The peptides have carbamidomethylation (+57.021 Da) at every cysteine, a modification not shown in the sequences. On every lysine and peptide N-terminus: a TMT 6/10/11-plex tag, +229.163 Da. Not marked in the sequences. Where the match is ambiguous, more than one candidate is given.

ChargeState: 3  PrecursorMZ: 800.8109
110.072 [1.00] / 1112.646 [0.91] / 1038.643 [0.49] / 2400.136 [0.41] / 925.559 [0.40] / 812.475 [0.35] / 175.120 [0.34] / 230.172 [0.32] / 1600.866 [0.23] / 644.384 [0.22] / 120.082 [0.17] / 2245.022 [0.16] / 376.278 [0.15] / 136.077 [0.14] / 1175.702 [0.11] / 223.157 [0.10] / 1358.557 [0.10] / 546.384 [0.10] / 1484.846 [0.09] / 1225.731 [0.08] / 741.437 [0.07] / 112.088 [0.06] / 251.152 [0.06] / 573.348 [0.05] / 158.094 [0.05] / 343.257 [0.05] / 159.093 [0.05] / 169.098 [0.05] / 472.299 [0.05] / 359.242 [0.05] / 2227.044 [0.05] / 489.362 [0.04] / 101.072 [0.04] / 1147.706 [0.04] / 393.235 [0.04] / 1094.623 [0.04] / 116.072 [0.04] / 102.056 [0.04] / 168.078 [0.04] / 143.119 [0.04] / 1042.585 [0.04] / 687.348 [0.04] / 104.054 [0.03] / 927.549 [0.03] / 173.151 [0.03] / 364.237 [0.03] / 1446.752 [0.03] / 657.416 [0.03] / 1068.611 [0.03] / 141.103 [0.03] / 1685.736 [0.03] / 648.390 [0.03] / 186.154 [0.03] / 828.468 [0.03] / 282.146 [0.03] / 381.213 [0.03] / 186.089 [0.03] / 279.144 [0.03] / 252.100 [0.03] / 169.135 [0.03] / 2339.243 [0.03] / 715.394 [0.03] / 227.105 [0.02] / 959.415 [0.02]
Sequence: IETAPALLHIPTTVQGVLAAR
Match probability: 0.98
Not ruled out: nothing close
Mods: only the fixed ones | Molecular formula: C106[13C]4H187N28[15N]O30 | Monoisotopic mass: 2399.4103 Da | Mass error: +0.2 ppm | Matched intensity: 67% | Bond coverage: 11 of 20 | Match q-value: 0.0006 | From protein: ATP synthase beta subunit/transription termination factor rho (H16_B1519, Q0K118) | Neutral mass: 2399.411 Da | Order not shown by the fragments: P11-A20
Matched peaks:
m/z 101.072: immonium Q
m/z 102.056: immonium E
m/z 110.072: immonium H
m/z 112.088: immonium R-NH3
m/z 141.103: int(AP-CO)
m/z 158.094: y1-NH3
m/z 169.098: int(AP)
m/z 175.120: y1
m/z 186.089: int(QG)
m/z 223.157: int(LH-CO)
m/z 230.172: cleaved tag
m/z 251.152: int(LH)
m/z 343.257: b1
m/z 364.237: int(LLH)
m/z 472.299: b2
m/z 573.348: b3
m/z 644.384: b4
m/z 741.437: b5
m/z 812.475: b6
m/z 925.559: b7
m/z 927.549: b16-H2O²⁺
m/z 1038.643: b8
m/z 1112.646: y11
m/z 1147.706: a9
m/z 1175.702: b9
m/z 1225.731: y12

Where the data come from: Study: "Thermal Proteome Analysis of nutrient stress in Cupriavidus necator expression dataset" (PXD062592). The origin of the sample is Cupriavidus necator H16. The protein sample was treated with trypsin for digestion. Instrument | Q Exactive. Fragment m/z values are singly charged equivalents where a charge could be assigned, and as recorded otherwise.